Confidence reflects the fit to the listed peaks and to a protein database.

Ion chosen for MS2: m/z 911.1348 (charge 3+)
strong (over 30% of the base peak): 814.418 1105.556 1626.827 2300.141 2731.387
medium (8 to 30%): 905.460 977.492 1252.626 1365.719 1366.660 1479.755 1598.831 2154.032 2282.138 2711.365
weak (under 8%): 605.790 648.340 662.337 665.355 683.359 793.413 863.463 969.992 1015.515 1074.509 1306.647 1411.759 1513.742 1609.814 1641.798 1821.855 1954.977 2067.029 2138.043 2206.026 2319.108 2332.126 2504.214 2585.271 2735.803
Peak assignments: {"y7": 665.355, "y8": 793.413, "y11": 1105.556, "y12": 1252.626, "y13": 1366.660, "y16": 1641.798, "y22": 2206.026, "y23": 2319.108, "b14": 1365.719, "b14²⁺": 683.359, "b15": 1479.755, "b16": 1626.827, "b19²⁺": 969.992, "b20": 2067.029, "b21": 2138.043, "b26": 2585.271, "y7-NH3": 648.340, "b16-NH3": 1609.814, "a16": 1598.831, "precursor-NH3³⁺": 905.460, "precursor": 2731.387}
Leading candidate: LLSVLGNHQGAGFANFPSQQAASAFAK
Confidence: probable
Modifications: none; Calculated monoisotopic mass: 2730.3878 Da; Cleavages seen: 10 of 26; Cleavage: one end was not made by the enzyme

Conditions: Enzyme: trypsin. Instrument: timsTOF Pro; fragmentation: CID.